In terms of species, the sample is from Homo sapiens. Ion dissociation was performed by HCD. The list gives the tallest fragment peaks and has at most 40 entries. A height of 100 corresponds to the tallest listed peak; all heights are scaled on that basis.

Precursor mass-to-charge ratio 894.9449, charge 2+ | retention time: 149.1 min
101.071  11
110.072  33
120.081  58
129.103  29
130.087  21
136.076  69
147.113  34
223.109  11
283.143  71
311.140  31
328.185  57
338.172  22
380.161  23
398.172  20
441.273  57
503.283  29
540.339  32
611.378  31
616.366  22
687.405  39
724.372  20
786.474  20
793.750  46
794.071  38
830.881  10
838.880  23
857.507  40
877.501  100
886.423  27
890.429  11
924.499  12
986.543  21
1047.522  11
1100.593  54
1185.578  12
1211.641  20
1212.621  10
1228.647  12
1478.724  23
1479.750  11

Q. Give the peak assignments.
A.
- y_1 +K, 147.113
- y_4 +ENI, 503.283
- y_5 +I, 616.366
- y_6 +A, 687.405
- y_7 +V, 786.474
- y_8 +A, 857.507
- y_9 +E, 986.543
- y_10 +N, 1100.593
- y_11 +Q, 1228.647
- b_2 +FY, 311.140
- b_3 +S, 398.172
- y_1-H2O, 129.103
- y_1-NH3, 130.087
- y_11-NH3, 1211.641
- b_3-H2O, 380.161
- a_2, 283.143
- precursor-NH3++, 886.423
- immonium Q, 101.071
- immonium F, 120.081
- immonium Y, 136.076

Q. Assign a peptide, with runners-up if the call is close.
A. FYSYQNEAVAIENIK - 0.99

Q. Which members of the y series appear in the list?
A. y1, y4, y5, y6, y7, y8, y9, y10 and y11.

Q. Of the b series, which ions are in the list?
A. b2 and b3.

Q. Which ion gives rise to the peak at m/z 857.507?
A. The ion y_8 gives the peak at m/z 857.507; it corresponds to the last 8 residues (AVAIENIK), charge 1+.

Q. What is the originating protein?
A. Microsomal triglyceride transfer protein large subunit (MTTP, P55157), residues 135 to 149.